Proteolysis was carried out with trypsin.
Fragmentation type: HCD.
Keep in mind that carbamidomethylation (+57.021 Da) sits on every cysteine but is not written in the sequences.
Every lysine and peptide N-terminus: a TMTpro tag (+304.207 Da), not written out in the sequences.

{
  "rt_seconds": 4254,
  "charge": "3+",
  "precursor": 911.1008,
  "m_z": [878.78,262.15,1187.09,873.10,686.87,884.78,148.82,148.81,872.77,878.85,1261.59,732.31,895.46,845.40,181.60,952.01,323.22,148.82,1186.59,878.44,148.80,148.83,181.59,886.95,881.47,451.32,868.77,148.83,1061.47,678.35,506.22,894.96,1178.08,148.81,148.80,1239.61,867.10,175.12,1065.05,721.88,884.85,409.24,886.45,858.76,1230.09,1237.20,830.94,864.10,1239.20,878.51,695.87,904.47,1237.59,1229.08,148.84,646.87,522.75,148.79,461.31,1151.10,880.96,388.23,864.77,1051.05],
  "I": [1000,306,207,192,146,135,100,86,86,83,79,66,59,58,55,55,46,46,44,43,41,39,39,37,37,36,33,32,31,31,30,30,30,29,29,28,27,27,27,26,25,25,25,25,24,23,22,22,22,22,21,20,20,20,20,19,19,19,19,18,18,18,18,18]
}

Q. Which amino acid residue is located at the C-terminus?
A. Arginine, symbol R.

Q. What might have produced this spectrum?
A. RMS(+79.97)REPTLDSISELPEEDSR
Probability correct: 0.98

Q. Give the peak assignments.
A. 175.12 = y1+ | 262.15 = y2+ | 409.24 = b4-H3PO4++ | 461.31 = b1+ | 506.22 = y4+ | 522.75 = b5++ | 686.87 = b9-H3PO4++ | 732.31 = y6+ | 845.40 = y7+ | 878.44 = prec-H3PO4+++ | 894.96 = b13-H3PO4++ | 895.46 = b13-H3PO4++ isotope | 1061.47 = y9+ | 1186.59 = b18-H3PO4++ | 1261.59 = y11+

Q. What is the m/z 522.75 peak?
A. m/z 522.75 is identified as b5++, representing the first 5 residues (RMSRE), charge 2+.

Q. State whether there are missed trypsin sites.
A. The missed-cleavage count is 2, with no cut after R1 and R4.

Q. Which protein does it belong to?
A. Obscurin (Obscn, A2AAJ9), residues 5697 to 5716.

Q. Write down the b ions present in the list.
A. b1 and b5.